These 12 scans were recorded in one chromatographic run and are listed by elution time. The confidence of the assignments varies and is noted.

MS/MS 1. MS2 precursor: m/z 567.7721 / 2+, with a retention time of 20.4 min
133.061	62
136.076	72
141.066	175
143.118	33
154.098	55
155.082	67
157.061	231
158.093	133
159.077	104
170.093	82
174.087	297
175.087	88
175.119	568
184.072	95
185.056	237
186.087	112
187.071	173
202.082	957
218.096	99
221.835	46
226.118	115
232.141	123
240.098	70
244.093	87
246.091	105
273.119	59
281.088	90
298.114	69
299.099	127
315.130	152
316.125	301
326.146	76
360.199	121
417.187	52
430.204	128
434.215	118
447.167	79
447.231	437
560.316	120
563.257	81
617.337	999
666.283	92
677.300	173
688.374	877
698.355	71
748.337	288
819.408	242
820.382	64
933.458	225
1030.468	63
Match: NSNMAGISGQR
Confidence: almost certain, 99%
Alternative assignments: none
Observed mass: 1133.530 Da
Identified fragments:
ion	m/z
y1	175.119
y3	360.199
y4	447.231
y5	560.316
y6	617.337
y7	688.374
y8	819.408
y9	933.458
b2	202.082
b3	316.125
b4	447.167
y1-NH3	158.093
y4-NH3	430.204
b2-H2O	184.072
b2-NH3	185.056
b3-H2O	298.114
b3-NH3	299.099
a2	174.087
int(GQ)	186.087
int(NM-CO)	218.096
int(NM)	246.091
int(SGQ)	273.119

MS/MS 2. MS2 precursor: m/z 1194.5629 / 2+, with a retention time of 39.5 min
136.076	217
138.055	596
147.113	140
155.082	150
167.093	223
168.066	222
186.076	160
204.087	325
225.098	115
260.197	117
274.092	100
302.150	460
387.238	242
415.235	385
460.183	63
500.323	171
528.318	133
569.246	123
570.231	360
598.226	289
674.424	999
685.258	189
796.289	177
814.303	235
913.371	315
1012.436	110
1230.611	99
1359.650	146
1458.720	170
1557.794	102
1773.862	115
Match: QEYGHSEVVEC[Carbamidomethyl]VC[Carbamidomethyl]HPGFLLK
Confidence: highly likely, 90%
Alternative assignments: none
Observed mass: 2387.111 Da
Identified fragments:
ion	m/z
y1	147.113
y2	260.197
y6	674.424
y10	1230.611
y11	1359.650
y12	1458.720
y13	1557.794
y15	1773.862
b4-H2O	460.183
b5-NH3	598.226
b6-NH3	685.258
b7-NH3	814.303
b8-NH3	913.371
b9-NH3	1012.436
int(PG)	155.082
int(HS)	225.098
int(PGF)	302.150
int(PGFL)	415.235
int(PGFLL)	528.318
Y immonium	136.076

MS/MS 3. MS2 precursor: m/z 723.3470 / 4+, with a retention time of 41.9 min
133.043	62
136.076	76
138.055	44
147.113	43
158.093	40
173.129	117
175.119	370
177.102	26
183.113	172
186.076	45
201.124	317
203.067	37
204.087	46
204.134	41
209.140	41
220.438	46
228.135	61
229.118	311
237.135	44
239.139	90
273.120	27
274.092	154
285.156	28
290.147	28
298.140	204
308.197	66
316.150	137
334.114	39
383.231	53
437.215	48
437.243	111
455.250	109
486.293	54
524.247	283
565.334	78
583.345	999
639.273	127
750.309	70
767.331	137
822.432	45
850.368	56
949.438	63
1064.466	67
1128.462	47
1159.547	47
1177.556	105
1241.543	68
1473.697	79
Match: IDSLLENDRQQTHVLDVM[Oxidation]QDSFDR
Confidence: highly likely, 90%
Alternative assignments: none
Observed mass: 2889.359 Da
Identified fragments:
ion	m/z
y1	175.119
y2	290.147
y3	437.215
y4	524.247
y5	639.273
y6	767.331
y9	1128.462
y10	1241.543
b2	229.118
b3	316.150
y1-NH3	158.093
y2-NH3	273.120
y6-NH3	750.309
y7-CH4SO	850.368
y8-CH4SO	949.438
y9-CH4SO	1064.466
y10-CH4SO	1177.556
b3-H2O	298.140
a2	201.124
int(DS)	203.067
int(HV-CO)	209.140
int(HV)	237.135

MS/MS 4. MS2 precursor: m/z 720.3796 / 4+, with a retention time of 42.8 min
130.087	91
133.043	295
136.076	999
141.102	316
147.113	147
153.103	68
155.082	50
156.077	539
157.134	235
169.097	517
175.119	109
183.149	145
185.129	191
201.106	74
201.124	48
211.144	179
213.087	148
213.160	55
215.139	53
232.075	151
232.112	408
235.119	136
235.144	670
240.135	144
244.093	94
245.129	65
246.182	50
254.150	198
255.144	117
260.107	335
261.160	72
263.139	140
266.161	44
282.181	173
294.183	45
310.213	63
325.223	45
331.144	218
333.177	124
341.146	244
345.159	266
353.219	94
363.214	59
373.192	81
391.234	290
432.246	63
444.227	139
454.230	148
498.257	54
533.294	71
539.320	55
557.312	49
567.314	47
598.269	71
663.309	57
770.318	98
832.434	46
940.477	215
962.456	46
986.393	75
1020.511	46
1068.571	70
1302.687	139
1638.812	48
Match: IAC[Carbamidomethyl]VLPALTDGIQSHPHKPFYTVGEK
Confidence: highly likely, 90%
Alternative assignments: none
Observed mass: 2877.489 Da
Identified fragments:
ion	m/z
y1	147.113
y3	333.177
y4	432.246
y5	533.294
y8	940.477
y9	1068.571
y11	1302.687
b2	185.129
b3	345.159
b4	444.227
b5	557.312
y1-NH3	130.087
a2	157.134
int(LPA)	282.181
int(VLP)	310.213
int(AC[Carbamidomethyl]V)	331.144
int(PHK)	363.214
int(C[Carbamidomethyl]VL)	373.192
int(PALTD)	498.257
C(cam) immonium	133.043
Y immonium	136.076

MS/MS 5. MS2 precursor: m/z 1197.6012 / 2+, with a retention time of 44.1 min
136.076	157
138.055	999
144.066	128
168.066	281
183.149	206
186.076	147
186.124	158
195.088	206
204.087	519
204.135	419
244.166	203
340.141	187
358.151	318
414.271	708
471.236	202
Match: HGYLHAEDYYKPYFPVPIGK
Confidence: highly likely, 90%
Alternative assignments: none
Observed mass: 2393.188 Da
Identified fragments:
ion	m/z
y2	204.135
y4	414.271
b2	195.088
b3	358.151
b4	471.236
y2-H2O	186.124
b3-H2O	340.141
Y immonium	136.076

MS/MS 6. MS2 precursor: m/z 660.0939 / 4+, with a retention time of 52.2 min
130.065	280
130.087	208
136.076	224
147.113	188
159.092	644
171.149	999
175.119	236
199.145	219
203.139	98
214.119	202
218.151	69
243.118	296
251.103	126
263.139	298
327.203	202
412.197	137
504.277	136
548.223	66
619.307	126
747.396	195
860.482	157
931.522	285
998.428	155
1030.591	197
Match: VVGGQEAHVGDFPWQVAIKDVTER
Confidence: highly likely, 90%
Alternative assignments: none
Observed mass: 2636.346 Da
Identified fragments:
ion	m/z
y1	175.119
y4	504.277
y5	619.307
y6	747.396
y7	860.482
y8	931.522
y9	1030.591
b2	199.145
a2	171.149
int(VGG)	214.119
int(PWQ)	412.197
W immonium	159.092

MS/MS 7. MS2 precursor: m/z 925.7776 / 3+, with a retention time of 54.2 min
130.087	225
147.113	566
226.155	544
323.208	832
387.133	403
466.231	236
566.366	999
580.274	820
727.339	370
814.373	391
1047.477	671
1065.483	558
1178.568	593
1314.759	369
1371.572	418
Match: KGYNVETDASIILGQEQDSFGGGFDK
Confidence: highly likely, 90%
Alternative assignments: none
Observed mass: 2774.311 Da
Identified fragments:
ion	m/z
y1	147.113
y4	466.231
y6	580.274
y7	727.339
y8	814.373
y13	1371.572
b10	1065.483
b11	1178.568
y1-NH3	130.087
b10-H2O	1047.477

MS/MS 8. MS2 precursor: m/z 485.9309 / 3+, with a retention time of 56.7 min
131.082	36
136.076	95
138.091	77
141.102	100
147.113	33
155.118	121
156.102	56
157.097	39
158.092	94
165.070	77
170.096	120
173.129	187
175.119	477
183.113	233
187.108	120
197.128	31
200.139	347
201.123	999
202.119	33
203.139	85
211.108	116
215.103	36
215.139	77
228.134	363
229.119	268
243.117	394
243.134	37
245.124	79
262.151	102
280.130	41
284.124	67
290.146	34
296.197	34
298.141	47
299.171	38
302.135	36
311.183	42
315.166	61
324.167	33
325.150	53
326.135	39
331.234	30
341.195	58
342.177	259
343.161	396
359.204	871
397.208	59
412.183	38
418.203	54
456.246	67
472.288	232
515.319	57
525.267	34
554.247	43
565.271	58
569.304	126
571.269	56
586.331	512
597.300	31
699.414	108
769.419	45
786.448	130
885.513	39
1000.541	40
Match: DLNLDVSINLPSR
Confidence: almost certain, 99%
Alternative assignments: none
Observed mass: 1454.771 Da
Identified fragments:
ion	m/z
y1	175.119
y2	262.151
y3	359.204
y4	472.288
y5	586.331
y6	699.414
y7	786.448
y8	885.513
y9	1000.541
b2	229.119
b3	343.161
b4	456.246
b5	571.269
y1-NH3	158.092
y2-NH3	245.124
y3-H2O	341.195
y3-NH3	342.177
y4-NH3^2+	228.134
y5-NH3	569.304
y7-NH3	769.419
b2-H2O	211.108
b3-H2O	325.150
b3-NH3	326.135
b5-NH3	554.247
a2	201.123
a3	315.166
int(VS)	187.108
int(DV)	215.103
int(DVS-H2O)	284.124
int(DVS)	302.135

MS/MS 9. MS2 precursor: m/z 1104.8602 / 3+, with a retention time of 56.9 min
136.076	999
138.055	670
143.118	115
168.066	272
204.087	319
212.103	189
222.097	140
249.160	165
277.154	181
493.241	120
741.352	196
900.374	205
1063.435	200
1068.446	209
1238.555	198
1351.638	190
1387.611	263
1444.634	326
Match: SLGPHSC[Carbamidomethyl]SANGLGLYLIQGPNLYC[Carbamidomethyl]YSDVEK
Confidence: about even, 60%
Alternative assignments: none
Observed mass: 3311.559 Da
Identified fragments:
ion	m/z
y7	900.374
y8	1063.435
y11	1387.611
y12	1444.634
b11	1068.446
b13	1238.555
b14	1351.638
int(PN)	212.103
int(LY-CO)	249.160
int(LY)	277.154
Y immonium	136.076

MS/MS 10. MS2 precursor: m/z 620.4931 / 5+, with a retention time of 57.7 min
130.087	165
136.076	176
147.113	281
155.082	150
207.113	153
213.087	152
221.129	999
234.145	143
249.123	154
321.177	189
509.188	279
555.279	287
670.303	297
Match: TFPGEGSLDGLFHRHPDEAAFFDSFSSK
Confidence: about even, 60%
Alternative assignments: none
Observed mass: 3097.429 Da
Identified fragments:
ion	m/z
y1	147.113
y2	234.145
y3	321.177
y5	555.279
y6	670.303
b2	249.123
y1-NH3	130.087
a2	221.129
int(PG)	155.082
int(PD)	213.087

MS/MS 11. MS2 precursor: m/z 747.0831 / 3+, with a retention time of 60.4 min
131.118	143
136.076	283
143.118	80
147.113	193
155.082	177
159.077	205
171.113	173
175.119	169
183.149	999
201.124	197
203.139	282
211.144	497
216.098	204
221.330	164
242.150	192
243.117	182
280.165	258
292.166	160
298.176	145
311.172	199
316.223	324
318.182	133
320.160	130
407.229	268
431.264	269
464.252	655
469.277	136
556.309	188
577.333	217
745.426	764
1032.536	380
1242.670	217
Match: LQGGLSQLSLPLSAEPALGPYK
Confidence: highly likely, 90%
Alternative assignments: none
Observed mass: 2238.227 Da
Identified fragments:
ion	m/z
y1	147.113
y3	407.229
y4	464.252
y5	577.333
y7	745.426
y10	1032.536
y12	1242.670
b2	242.150
b5	469.277
b6	556.309
y2-H2O	292.166
int(GL-CO)	143.118
int(GP)	155.082
int(SA)	159.077
int(GL)	171.113
int(LP-CO)	183.149
int(LS)	201.124
int(LP)	211.144
int(SQ)	216.098
int(SLP-H2O)	280.165
int(SLP)	298.176
Y immonium	136.076

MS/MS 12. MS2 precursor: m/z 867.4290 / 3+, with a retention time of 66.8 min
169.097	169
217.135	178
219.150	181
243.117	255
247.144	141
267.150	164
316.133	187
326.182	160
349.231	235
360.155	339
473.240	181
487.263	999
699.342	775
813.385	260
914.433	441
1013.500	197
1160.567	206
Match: FFKPAM[Oxidation]PFDLMVFVTNPDGSPAR
Confidence: about even, 45%
Alternative assignments: FFKPAMPFDLM[Oxidation]VFVTNPDGSPAR [about even, 45%]
Observed mass: 2599.265 Da
Identified fragments (best match):
ion	m/z
y5	487.263
y7	699.342
y8	813.385
y9	914.433
y10	1013.500
y11	1160.567
y3-NH3	326.182
a2	267.150
int(PA)	169.097
int(VF-CO)	219.150
int(VF)	247.144
int(PAM[Oxidation])	316.133
int(PFD)	360.155
int(PFDL)	473.240

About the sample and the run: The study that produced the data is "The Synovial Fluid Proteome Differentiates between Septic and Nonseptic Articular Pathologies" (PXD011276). The sample is from Equus caballus. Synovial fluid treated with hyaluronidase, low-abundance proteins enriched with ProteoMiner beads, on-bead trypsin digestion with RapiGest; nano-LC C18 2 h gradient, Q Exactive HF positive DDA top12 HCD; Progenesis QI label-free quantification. For digestion, trypsin was used.